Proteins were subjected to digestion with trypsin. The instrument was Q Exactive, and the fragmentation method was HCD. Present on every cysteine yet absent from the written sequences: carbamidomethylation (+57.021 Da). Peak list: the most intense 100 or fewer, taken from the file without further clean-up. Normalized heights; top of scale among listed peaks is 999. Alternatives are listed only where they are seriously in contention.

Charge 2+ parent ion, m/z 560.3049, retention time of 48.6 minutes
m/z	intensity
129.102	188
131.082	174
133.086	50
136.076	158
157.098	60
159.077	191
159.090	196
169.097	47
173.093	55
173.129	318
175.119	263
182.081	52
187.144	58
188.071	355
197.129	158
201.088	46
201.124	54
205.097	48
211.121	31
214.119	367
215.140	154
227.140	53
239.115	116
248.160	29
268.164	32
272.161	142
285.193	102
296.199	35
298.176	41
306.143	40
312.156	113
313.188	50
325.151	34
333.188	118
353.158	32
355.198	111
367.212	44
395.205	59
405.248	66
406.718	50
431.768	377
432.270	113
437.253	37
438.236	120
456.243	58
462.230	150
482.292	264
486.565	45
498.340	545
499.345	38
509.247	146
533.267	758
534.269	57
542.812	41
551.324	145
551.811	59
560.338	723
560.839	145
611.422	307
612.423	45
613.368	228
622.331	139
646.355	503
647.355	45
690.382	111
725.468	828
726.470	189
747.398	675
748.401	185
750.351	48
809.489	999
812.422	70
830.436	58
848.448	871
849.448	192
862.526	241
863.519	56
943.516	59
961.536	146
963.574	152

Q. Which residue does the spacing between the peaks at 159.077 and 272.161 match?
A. Difference 113.084, in line with leucine or isoleucine (L/I) (residue mass 113.084).

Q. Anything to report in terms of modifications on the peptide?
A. No, nothing to report.

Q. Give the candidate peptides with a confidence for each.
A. {"SALTTLAEASR": "99%"}

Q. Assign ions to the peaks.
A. 131.08: a2, 159.08: b2, 175.12: y1, 272.16: b3, 333.19: y3, 355.20: b4-H2O, 456.24: b5-H2O, 462.23: y4, 533.27: y5, 534.27: y5 isotope, 646.36: y6, 647.36: y6 isotope, 747.40: y7, 748.40: y7 isotope, 830.44: y8-H2O, 848.45: y8, 849.45: y8 isotope, 943.52: y9-H2O, 961.54: y9
Looks chimeric with: GVTHNIPLLR, 2+, precursor 560.34. Ions: 157.10: b2, 395.21: b4, 498.34: y4, 509.25: b5, 611.42: y5, 622.33: b6, 725.47: y6, 862.53: y7, 963.57: y8